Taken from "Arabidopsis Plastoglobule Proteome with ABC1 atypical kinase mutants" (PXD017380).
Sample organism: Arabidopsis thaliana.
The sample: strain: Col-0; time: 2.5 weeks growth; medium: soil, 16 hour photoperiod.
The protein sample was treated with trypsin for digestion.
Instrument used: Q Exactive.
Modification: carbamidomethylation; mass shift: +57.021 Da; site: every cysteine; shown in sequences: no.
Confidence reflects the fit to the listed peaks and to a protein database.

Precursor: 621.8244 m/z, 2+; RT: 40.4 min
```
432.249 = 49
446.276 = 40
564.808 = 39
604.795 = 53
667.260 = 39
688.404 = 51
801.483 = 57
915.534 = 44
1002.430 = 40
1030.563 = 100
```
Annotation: y3 = 446.276 | y5 = 688.404 | y6 = 801.483 | y7 = 915.534 | y8 = 1030.563 | b6-NH3 = 667.260
Likeliest peptide: DPDNLELWLK [confident]
Theoretical neutral mass: 1241.6292 Da; Mass error: +4.1 ppm; Bonds covered: 5 of 9; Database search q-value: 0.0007; Protein: Oxaloacetate tautomerase FAHD1, mitochondrial (FAHD1, Q93ZE5); Stretches of unproven order: D1-P2, E6-L7, W8-K10